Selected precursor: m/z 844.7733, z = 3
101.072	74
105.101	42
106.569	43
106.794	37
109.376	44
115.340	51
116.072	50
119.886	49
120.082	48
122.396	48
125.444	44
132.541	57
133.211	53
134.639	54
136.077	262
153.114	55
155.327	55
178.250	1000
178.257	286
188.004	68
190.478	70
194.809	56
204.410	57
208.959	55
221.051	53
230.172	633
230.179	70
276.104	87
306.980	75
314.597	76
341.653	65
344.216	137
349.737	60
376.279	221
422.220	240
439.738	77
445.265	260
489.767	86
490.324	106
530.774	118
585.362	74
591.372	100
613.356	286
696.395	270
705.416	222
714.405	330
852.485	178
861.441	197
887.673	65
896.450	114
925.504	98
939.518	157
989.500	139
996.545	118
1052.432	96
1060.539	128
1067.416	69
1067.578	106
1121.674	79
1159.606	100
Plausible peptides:
* [TMT6plex]-NTPATM[Oxidation]QAYLEQSFNTNK[TMT6plex]	very high
Formula: C104[13C]8H176N26[15N]2O36S | Calculated monoisotopic mass: 2531.2732 Da | Precursor error: +9.8 ppm | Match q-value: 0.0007 | Protein match: Prolyl aminopeptidase (Dhaf_2363, B8FTF8) | Taxon: Desulfitobacterium hafniense
What each peak is: imm(Q) at 101.072 | imm(F) at 120.082 | imm(Y) at 136.077 | cleaved tag at 230.172 | b1 at 344.216 | y1 at 376.279 | b2 at 445.265 | y2 at 490.324 | a4 at 585.362 | y3 at 591.372 | b4 at 613.356 | b5-H2O at 696.395 | y4 at 705.416 | b5 at 714.405 | y5 at 852.485 | b6 at 861.441 | b7-CH4SO at 925.504 | y6 at 939.518 | b7 at 989.500 | b8-CH4SO at 996.545 | b8 at 1060.539 | y7 at 1067.578 | b9-CH4SO at 1159.606

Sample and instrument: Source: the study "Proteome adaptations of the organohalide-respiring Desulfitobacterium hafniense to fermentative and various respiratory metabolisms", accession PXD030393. Material from Desulfitobacterium hafniense DCB-2 was analysed. Conditions of this sample: strain: DCB-2; material: cells; extract: OFF-Gel peptide fraction; fraction: 07. Proteins were digested with trypsin. Instrument used: Orbitrap Fusion Lumos. Fragmentation used: HCD.